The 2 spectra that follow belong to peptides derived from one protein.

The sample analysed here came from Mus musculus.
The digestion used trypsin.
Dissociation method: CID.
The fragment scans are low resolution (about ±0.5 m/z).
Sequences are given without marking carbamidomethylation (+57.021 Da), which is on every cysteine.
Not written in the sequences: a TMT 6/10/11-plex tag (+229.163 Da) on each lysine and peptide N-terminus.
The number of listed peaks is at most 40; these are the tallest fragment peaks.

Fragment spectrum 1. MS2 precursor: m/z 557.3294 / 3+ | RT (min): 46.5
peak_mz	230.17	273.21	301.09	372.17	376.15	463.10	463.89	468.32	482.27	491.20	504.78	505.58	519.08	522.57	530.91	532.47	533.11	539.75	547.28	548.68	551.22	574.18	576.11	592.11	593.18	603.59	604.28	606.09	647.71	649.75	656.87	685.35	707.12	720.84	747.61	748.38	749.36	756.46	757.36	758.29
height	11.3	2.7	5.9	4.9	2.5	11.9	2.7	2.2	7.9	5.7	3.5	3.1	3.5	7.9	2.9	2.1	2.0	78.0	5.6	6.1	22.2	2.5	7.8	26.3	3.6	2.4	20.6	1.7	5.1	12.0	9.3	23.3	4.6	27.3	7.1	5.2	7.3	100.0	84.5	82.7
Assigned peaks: y1 (376.15), y2 (463.10), y3 (592.11), y4 (707.12), y6^2+ (576.11), y7^2+ (649.75), y8^2+ (685.35), b1 (301.09), b2 (372.17), b3 (519.08), b4 (606.09), b5^2+ (482.27), b6^2+ (539.75), b7^2+ (604.28), b8^2+ (647.71), y3-H2O (574.18), a3 (491.20), p-H2O^3+ (551.22), y3 M+1 (593.18)
Peptide: AAFSKDESK (prob. 0.99)

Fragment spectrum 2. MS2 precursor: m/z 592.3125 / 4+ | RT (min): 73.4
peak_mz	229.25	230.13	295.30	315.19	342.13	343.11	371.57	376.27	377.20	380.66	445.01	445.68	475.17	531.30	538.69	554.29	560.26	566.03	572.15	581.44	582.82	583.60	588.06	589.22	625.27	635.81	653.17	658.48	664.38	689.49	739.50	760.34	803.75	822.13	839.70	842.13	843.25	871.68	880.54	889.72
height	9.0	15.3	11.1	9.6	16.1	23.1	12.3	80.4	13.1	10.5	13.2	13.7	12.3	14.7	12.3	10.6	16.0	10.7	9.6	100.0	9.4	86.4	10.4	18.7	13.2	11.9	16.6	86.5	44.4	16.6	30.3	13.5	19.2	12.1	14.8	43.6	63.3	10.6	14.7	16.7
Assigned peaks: y1 (376.27), y2 (475.17), y3 (589.22), y12^2+ (739.50), b5 (760.34), b15-H2O^2+ (880.54), a3 (560.26), b11^2+ or b4 (689.49), y14^2+ or b14^2+ (839.70), y1 M+1 (377.20)
Peptide: CVVTAEDGTQSEATVNVK (prob. 0.99)

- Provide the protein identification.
  Neural cell adhesion molecule 1 (Ncam1, P13595).

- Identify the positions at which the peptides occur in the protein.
  CVVTAEDGTQSEATVNVK (96-113), AAFSKDESK (767-775).

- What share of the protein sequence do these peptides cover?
  27/1115 residues (2%).